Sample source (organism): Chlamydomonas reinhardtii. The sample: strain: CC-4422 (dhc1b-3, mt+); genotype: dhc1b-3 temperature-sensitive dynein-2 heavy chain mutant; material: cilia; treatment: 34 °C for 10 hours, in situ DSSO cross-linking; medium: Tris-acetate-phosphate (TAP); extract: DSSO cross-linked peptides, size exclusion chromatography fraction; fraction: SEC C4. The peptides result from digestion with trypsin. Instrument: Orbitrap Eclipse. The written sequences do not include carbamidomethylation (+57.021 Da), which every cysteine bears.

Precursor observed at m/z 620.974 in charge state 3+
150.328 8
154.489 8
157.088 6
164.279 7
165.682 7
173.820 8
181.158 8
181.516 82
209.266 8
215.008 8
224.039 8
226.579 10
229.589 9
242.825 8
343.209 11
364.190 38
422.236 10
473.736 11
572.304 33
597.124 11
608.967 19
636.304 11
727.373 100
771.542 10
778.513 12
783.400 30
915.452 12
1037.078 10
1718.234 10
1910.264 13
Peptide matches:
1) SDKVAAPNYSTPGTEAPR [90%]
Mods: none
Formula: C79H125N23O29
Explained intensity: 47%
Protein: Protein SGT1 homolog (CHLRE_12g513600v5, A0A2K3D3K8)
Position in protein: 287-304
Measured neutral mass: 1859.900 Da
Marked peaks: y3 = 343.21, y7 = 727.37, y7^2+ = 364.19, y9 = 915.45, b6 = 572.30, b8 = 783.40, b9^2+ = 473.74, b13-NH3^2+ = 636.30